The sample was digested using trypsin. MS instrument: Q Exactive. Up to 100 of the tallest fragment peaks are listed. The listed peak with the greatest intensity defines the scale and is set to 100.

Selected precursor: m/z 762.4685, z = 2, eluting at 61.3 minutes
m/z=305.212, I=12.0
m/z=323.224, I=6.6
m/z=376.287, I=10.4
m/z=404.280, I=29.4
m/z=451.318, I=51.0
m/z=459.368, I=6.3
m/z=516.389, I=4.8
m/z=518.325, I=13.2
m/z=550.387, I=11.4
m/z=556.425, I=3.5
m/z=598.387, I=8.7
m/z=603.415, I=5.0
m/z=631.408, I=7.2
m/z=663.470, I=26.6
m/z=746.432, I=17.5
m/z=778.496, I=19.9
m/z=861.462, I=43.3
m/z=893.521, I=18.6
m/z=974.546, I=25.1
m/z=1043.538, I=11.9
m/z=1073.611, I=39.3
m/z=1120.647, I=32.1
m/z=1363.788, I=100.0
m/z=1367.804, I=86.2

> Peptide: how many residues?
Residues: 8.

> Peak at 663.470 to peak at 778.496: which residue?
The difference is 115.026, which corresponds to aspartate (D), residue mass 115.027.

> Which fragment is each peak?
- cleaved tag, 305.212
- a1, 376.287
- b1, 404.280
- y1, 451.318
- b2, 518.325
- y2, 550.387
- a3, 603.415
- b3, 631.408
- y3, 663.470
- b4, 746.432
- y4, 778.496
- b5, 861.462
- y5, 893.521
- b6, 974.546
- b7, 1073.611
- y7, 1120.647

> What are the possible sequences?
[+304.2071]-VNIDDLVK[+304.2071], probability 0.99

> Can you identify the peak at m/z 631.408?
Assignment for m/z 631.408: b3, i.e. the first 3 residues (VNI), charge 1+.

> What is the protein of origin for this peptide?
Mitochondrial proton/calcium exchanger protein (LETM1, O95202), residues 683 to 690.

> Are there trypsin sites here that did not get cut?
Missed cleavages: none.